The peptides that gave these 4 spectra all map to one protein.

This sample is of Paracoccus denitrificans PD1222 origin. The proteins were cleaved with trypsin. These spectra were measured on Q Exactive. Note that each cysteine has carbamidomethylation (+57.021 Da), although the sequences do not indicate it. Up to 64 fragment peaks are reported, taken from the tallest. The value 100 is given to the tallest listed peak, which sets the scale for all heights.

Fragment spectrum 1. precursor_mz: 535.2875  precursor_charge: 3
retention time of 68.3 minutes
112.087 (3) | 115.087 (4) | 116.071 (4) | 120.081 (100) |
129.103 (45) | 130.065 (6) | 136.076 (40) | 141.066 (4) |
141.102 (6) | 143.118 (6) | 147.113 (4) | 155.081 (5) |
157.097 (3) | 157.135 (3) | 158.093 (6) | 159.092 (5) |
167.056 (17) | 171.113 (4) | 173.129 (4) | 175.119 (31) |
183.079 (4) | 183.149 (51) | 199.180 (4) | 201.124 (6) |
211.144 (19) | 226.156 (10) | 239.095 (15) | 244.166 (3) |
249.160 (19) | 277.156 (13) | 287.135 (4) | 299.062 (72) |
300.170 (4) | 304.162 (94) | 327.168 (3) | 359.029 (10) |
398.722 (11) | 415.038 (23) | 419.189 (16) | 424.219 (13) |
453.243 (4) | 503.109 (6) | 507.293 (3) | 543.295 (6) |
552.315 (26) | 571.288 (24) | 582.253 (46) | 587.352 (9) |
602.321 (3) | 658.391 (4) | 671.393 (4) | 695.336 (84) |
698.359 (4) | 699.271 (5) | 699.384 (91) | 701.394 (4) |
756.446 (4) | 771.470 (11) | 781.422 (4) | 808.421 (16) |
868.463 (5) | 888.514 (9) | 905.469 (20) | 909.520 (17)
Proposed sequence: KPPTGAFPILYDER
ID confidence: 0.99
Assigned peaks: [(175.12, "y1"), (304.16, "y2"), (419.19, "y3"), (582.25, "y4"), (695.34, "y5"), (808.42, "y6"), (905.47, "y7"), (453.24, "y7^2"), (226.16, "b2"), (552.32, "b6"), (699.38, "b7"), (398.72, "b8^2"), (909.52, "b9"), (158.09, "y1-NH3"), (287.14, "y2-NH3"), (671.39, "a7"), (183.15, "internal PI-CO"), (211.14, "internal PI"), (249.16, "internal LY-CO"), (277.16, "internal LY"), (327.17, "internal PTGA"), (424.22, "internal PPTGA"), (571.29, "internal PPTGAF"), (602.32, "internal PILYD"), (112.09, "imm R-NH3"), (120.08, "imm F"), (136.08, "imm Y")]

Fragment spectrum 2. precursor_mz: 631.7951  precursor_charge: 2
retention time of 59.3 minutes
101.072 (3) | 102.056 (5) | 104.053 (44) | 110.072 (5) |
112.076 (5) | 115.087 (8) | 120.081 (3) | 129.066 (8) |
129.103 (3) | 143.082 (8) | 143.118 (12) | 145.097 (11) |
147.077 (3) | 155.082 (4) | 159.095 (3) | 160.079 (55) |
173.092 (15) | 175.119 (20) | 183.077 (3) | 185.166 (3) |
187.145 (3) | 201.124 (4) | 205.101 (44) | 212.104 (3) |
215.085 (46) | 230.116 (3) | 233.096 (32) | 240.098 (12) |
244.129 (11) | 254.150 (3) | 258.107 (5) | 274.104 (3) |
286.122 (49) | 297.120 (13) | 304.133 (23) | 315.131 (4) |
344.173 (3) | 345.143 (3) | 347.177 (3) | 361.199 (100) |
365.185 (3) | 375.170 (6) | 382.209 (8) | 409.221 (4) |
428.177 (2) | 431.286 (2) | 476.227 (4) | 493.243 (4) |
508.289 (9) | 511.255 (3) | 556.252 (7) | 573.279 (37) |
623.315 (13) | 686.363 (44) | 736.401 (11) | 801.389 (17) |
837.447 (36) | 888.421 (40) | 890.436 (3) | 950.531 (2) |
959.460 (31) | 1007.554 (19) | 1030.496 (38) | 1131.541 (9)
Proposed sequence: MTAASDLPDWR
ID confidence: 0.99
Assigned peaks: [(175.12, "y1"), (361.20, "y2"), (476.23, "y3"), (573.28, "y4"), (686.36, "y5"), (801.39, "y6"), (888.42, "y7"), (959.46, "y8"), (1030.50, "y9"), (1131.54, "y10"), (233.10, "b2"), (304.13, "b3"), (375.17, "b4"), (344.17, "y2-NH3"), (556.25, "y4-NH3"), (215.09, "b2-H2O"), (286.12, "b3-H2O"), (205.10, "a2"), (347.18, "a4"), (115.09, "internal AA-CO"), (143.08, "internal AA"), (145.10, "internal TA-CO"), (155.08, "internal TA-H2O"), (173.09, "internal TA"), (212.10, "internal AAS-H2O"), (230.12, "internal AAS"), (244.13, "internal TAA"), (274.10, "internal ASD"), (345.14, "internal AASD"), (104.05, "imm M")]

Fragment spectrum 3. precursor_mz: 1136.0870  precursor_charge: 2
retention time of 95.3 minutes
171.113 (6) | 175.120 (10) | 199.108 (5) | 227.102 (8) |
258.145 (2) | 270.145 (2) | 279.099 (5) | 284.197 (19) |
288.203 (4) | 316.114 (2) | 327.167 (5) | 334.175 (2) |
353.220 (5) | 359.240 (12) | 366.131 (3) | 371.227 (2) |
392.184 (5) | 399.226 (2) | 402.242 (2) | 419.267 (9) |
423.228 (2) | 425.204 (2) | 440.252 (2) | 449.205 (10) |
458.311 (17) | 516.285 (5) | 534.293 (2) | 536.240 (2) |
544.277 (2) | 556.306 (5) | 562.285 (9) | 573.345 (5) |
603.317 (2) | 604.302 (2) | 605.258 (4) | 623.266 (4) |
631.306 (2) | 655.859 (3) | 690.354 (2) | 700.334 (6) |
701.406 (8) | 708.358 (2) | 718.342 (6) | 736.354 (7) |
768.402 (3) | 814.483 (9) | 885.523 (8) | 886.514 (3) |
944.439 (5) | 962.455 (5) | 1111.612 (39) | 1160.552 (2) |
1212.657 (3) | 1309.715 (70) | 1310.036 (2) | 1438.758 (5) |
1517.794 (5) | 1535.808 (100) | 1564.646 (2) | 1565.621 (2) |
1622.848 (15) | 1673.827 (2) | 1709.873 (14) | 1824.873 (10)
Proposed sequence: LGLYDSSPEPTPEALQDVALR
ID confidence: 0.90
Assigned peaks: [(175.12, "y1"), (288.20, "y2"), (359.24, "y3"), (458.31, "y4"), (573.35, "y5"), (701.41, "y6"), (814.48, "y7"), (885.52, "y8"), (1111.61, "y10"), (556.31, "y10^2"), (1212.66, "y11"), (1309.72, "y12"), (1438.76, "y13"), (1535.81, "y14"), (768.40, "y14^2"), (1622.85, "y15"), (1709.87, "y16"), (171.11, "b2"), (284.20, "b3"), (562.29, "b5"), (736.35, "b7"), (962.46, "b9"), (1160.55, "b11"), (1517.79, "y14-H2O"), (544.28, "b5-H2O"), (631.31, "b6-H2O"), (718.34, "b7-H2O"), (944.44, "b9-H2O"), (534.29, "a5"), (708.36, "a7"), (199.11, "internal PT"), (227.10, "internal PE"), (279.10, "internal YD"), (334.18, "internal GLY"), (366.13, "internal YDS"), (392.18, "internal LYD"), (399.23, "internal DVAL"), (425.20, "internal PEPT"), (449.21, "internal GLYD")]

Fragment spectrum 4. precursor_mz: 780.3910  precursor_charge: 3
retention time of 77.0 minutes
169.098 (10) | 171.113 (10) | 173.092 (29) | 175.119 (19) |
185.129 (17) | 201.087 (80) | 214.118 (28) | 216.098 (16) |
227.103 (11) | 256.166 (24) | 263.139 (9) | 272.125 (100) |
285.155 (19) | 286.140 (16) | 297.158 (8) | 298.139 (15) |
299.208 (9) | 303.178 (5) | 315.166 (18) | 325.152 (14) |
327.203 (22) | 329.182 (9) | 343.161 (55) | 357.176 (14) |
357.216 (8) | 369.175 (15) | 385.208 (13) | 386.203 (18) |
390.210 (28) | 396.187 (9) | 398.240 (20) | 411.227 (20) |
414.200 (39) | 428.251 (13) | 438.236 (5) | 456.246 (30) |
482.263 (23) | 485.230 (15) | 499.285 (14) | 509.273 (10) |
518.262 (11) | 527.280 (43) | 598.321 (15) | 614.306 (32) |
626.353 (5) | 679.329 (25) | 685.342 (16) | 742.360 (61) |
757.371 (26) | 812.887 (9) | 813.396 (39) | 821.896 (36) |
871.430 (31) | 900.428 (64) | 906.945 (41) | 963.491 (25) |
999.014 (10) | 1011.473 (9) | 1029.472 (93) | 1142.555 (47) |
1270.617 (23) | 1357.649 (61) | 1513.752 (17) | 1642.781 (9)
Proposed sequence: AEAAALAVEGVSQIESAGASHSQR
ID confidence: 0.99
Assigned peaks: [(175.12, "y1"), (303.18, "y2"), (390.21, "y3"), (614.31, "y5"), (685.34, "y6"), (742.36, "y7"), (813.40, "y8"), (900.43, "y9"), (1029.47, "y10"), (1142.56, "y11"), (1270.62, "y12"), (1357.65, "y13"), (679.33, "y13^2"), (1513.75, "y15"), (757.37, "y15^2"), (1642.78, "y16"), (821.90, "y16^2"), (871.43, "y17^2"), (906.95, "y18^2"), (963.49, "y19^2"), (999.01, "y20^2"), (201.09, "b2"), (272.13, "b3"), (343.16, "b4"), (414.20, "b5"), (527.28, "b6"), (598.32, "b7"), (1011.47, "y10-H2O"), (812.89, "y16-H2O^2"), (325.15, "b4-H2O"), (396.19, "b5-H2O"), (509.27, "b6-H2O"), (173.09, "a2"), (315.17, "a4"), (386.20, "a5"), (499.29, "a6"), (171.11, "internal AV"), (185.13, "internal AL"), (214.12, "internal AAA"), (216.10, "internal SQ"), (256.17, "internal AAL"), (286.14, "internal VEG"), (327.20, "internal AAAL"), (329.18, "internal SQI"), (357.18, "internal AVEG"), (385.21, "internal VEGV"), (428.25, "internal VSQI")]

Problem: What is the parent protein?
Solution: Peptidase U62, modulator of DNA gyrase (Pden_2687, A1B5I0).

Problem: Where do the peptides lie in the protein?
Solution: LGLYDSSPEPTPEALQDVALR (116-136), AEAAALAVEGVSQIESAGASHSQR (137-160), KPPTGAFPILYDER (230-243), MTAASDLPDWR (423-433).

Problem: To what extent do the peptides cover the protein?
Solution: The covered part amounts to 70 of 450 residues (16%).